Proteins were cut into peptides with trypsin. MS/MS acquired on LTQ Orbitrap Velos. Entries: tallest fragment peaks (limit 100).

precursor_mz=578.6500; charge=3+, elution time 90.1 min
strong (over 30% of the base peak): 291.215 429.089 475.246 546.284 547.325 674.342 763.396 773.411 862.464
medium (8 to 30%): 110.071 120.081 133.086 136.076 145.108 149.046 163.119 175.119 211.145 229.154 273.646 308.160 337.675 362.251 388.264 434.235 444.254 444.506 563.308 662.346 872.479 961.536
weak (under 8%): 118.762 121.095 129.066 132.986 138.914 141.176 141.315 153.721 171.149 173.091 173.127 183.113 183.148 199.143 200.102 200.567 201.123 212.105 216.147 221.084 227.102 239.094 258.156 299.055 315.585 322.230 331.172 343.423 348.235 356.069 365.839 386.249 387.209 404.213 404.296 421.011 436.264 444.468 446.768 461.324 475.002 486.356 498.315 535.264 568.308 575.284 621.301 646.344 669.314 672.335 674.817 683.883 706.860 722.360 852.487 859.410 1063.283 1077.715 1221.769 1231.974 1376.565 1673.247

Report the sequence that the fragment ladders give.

From precursor m/z 578.6500 and charge 3+, the neutral mass comes to 1732.928 Da.

y-ion ladder, read starting at the C-terminus, from H2O plus a proton (19.018):
y1 175.119: +156.101 = R
y(n) 434.235: +259.116 = a gap consistent with C(+57.02) + V, or M + Q
y(n) 547.325: +113.090 = L/I
y(n) 662.346: +115.021 = D
y(n) 763.396: +101.050 = T
y(n) 862.464: +99.068 = V
y(n) 961.536: +99.072 = V
Last y ion to MH+: 772.40 = a gap that this step does not resolve

We read the b series from the N-terminus, starting from a proton (1.007):
b1 216.147: +215.140 = A with the terminal +144.10
b3 404.213: +188.066 = a gap consistent with G + M, or S + T
b4 475.246: +71.033 = A
b5 546.284: +71.038 = A
b6 674.342: +128.058 = Q
b7 773.411: +99.069 = V
b8 872.479: +99.068 = V

Sequence with mass gaps: [iTRAQ4plex]-A[188.066 Da]AAQVVVTDL[259.116 Da]R. I and L are not distinguished.

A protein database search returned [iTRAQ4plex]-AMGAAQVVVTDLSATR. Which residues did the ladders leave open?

MG weighs 188.062, for the gap of 188.066.
SAT weighs 259.117, for the gap of 259.116.
Calculated mass 1732.926 Da; observed 1732.928 Da.

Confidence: 0.99
Interpreted peaks: y1 175.119, y4 434.235, y5 547.325, y6 662.346, y7 763.396, y8 862.464, y9 961.536, b1 216.147, b3 404.213, b4 475.246, b5 546.284, b6 674.342, b7 773.411, b8 872.479, y2-18 258.156, a6 646.344, internal-GA 129.066, internal-VV-28 171.149, internal-AT 173.091, internal-VT-28 173.127, internal-VT-18 183.113, internal-VV 199.143, internal-AQ 200.102, internal-VT 201.123, cleaved tag 145.108